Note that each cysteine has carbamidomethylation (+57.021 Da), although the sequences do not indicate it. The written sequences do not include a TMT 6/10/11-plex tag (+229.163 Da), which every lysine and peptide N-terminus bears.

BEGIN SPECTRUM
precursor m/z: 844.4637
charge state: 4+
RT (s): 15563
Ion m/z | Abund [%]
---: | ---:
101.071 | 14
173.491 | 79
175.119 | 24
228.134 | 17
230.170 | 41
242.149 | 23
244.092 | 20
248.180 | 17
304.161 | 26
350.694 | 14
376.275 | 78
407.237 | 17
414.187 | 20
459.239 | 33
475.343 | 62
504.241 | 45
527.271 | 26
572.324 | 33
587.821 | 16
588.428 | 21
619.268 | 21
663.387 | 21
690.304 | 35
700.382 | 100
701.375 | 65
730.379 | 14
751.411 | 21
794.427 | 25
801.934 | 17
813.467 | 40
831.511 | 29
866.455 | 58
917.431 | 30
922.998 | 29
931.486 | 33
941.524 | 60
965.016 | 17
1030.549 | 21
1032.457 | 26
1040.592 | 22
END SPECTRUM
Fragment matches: 376.275 y1, 475.343 y2, 588.428 y3, 831.511 y5, 587.821 b6 2+, 751.411 b9 2+, 801.934 b10 2+, 866.455 b11 2+, 922.998 b12 2+, 1030.549 b14 2+, 813.467 y12-H2O 2+, 965.016 b13-NH3 2+, 101.071 imm(Q), 230.170 intact tag
Assignment: LEDKDDLDVTELTNEELLDQLVK
Match probability: 0.90
Could also be: none close
Modifications: only the fixed ones
Monoisotopic mass: 3373.8324 Da
Error: -2.0 ppm
Intensity explained: 35%
Observed mass: 3373.826 Da
Residues whose order the peaks leave open: L1-D6, L7-V9, T13-N14, E15-L18, D19-Q20
Apparently also in the isolation window: NDLQLQVQAEQDNLADAEER (3+), giving 175.119 y1, 304.161 y2, 459.239 b2, 504.241 y4, 572.324 b3, 619.268 y5, 690.304 y6, 700.382 b4, 917.431 y8, 941.524 b6, 1032.457 y9, 1040.592 b7

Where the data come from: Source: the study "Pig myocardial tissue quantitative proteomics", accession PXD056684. This sample is of Sus scrofa domesticus origin. Recorded for this sample: strain: Large White; material: myocardial tissue. Protein digestion was performed with trypsin. The instrument in this experiment was Orbitrap Fusion; ions were fragmented by HCD.